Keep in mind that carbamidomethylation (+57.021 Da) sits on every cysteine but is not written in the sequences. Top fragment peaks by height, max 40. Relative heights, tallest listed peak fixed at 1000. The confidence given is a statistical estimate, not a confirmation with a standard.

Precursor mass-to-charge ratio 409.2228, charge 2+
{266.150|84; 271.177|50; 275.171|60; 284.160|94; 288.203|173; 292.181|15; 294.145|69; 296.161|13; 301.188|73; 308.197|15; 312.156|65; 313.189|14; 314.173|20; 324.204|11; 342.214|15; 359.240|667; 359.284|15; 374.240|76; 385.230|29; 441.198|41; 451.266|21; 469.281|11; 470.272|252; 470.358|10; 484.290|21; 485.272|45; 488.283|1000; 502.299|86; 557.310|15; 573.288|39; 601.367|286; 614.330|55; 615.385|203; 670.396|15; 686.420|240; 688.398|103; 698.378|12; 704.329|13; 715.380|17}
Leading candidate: ESIEALR [0.50]; ESLEAIR [0.50]
The I/L forms fit the peaks equally well.
Measured neutral mass: 816.431 Da
Identified fragments under the best match:
271.177,y2-NH3
288.203,y2
292.181,y5-H2O++
296.161,internal IEA-H2O
301.188,y5++
312.156,b3-H2O
314.173,internal IEA
342.214,y3-NH3
359.240,y3
441.198,b4-H2O
470.272,y4-H2O
488.283,y4
601.367,y5
688.398,y6

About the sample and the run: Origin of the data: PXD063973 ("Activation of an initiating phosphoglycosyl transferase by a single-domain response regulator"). The sample was sourced from Myxococcus xanthus DK 1622. Conditions of this sample: strain: DK1622 background; material: cells. The protease here was trypsin. The peptide ions were fragmented by HCD; the mass spectrometer was Orbitrap Exploris 480.